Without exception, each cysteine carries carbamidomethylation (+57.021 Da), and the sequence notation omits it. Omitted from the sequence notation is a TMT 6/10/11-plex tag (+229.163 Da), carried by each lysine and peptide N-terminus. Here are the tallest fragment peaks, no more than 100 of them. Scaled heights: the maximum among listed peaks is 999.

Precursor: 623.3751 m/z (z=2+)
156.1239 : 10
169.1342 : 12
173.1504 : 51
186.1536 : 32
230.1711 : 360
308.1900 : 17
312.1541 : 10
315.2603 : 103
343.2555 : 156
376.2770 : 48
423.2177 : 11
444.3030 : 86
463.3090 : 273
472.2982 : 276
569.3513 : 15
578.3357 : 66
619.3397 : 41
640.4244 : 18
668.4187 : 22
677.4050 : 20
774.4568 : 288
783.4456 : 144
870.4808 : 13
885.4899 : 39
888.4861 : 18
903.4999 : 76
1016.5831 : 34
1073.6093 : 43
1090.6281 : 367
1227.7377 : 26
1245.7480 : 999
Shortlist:
#1 LEPVDSK | 99%
Formula: C50[13C]8H98N10[15N]2O17
Precursor error: -2.0 ppm
Explained intensity: 82%
Bond coverage: 6 of 6
Precursor neutral mass: 1244.736 Da
Termini: one end was not made by the enzyme
Peaks accounted for:
m/z 1245.7480: precursor+
m/z 230.1711: whole tag
m/z 774.4568: y5+
m/z 472.2982: b2+
m/z 463.3090: y2+
m/z 343.2555: b1+
m/z 783.4456: b5+
m/z 315.2603: a1+
m/z 444.3030: a2+
m/z 903.4999: y6+
m/z 578.3357: y3+
m/z 376.2770: y1+
m/z 885.4899: y6-H2O+
m/z 668.4187: b4+
m/z 677.4050: y4+
m/z 640.4244: a4+
m/z 569.3513: b3+
m/z 870.4808: b6+
m/z 312.1541: int(PVD)

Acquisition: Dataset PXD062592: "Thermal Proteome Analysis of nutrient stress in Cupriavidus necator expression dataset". The sample was obtained from Cupriavidus necator H16. Sample details: strain: H16; material: cells. Protease: trypsin. Instrument of acquisition: Q Exactive. Note that fragments of known charge are reported as if singly charged.